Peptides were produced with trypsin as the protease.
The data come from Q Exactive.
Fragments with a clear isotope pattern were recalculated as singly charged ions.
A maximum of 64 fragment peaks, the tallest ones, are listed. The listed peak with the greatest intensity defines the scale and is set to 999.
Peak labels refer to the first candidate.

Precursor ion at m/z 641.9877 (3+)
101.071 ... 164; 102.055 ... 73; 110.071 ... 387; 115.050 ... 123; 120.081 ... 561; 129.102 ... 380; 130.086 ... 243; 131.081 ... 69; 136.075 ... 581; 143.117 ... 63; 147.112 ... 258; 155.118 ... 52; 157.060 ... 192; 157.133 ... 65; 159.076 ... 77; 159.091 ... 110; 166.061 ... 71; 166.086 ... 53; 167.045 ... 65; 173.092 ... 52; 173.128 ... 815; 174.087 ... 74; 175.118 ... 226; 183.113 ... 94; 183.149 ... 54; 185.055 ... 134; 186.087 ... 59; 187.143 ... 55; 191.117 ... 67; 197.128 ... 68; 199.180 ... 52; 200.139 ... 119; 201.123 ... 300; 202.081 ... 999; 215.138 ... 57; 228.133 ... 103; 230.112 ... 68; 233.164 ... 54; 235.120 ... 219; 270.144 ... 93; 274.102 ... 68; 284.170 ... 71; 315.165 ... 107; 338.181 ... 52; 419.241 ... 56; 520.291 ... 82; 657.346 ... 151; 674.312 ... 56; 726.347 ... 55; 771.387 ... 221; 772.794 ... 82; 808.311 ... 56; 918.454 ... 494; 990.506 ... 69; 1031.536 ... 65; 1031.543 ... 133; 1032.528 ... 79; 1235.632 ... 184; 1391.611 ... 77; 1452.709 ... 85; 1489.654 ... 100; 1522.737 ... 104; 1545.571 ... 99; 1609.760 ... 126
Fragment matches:
m/z 175.12: y1 +R
m/z 419.24: y3 +ML
m/z 520.29: y4 +T
m/z 657.35: y5 +H
m/z 771.39: y6 +N
m/z 918.45: y7 +F
m/z 1031.54: y8 +I
m/z 1235.63: y10 +GF
m/z 726.35: y12²⁺ +TN(+0.98)
m/z 1522.74: y13 +A
m/z 1609.76: y14 +S
m/z 202.08: b2 +SN
m/z 315.17: b3 +L
m/z 185.06: b2-NH3
m/z 174.09: a2
m/z 131.08: internal-SA-CO
m/z 159.08: internal-SA
m/z 173.09: internal-AT
m/z 173.13: internal-LS-CO
m/z 183.11: internal-LS-H2O
m/z 200.14: internal-NL-CO
m/z 201.12: internal-LS
m/z 228.13: internal-NL
m/z 274.10: internal-TN(+0.98)G
m/z 110.07: immonium H
m/z 120.08: immonium F
Suggested sequence: SNLSATN(+0.98)GFIFNHTMLR (confidence 0.85)
Modifications: deamidation on N7
Calculated monoisotopic mass: 1922.9309 Da
Precursor mass error: +5.4 ppm
Cleavages seen: 12 of 16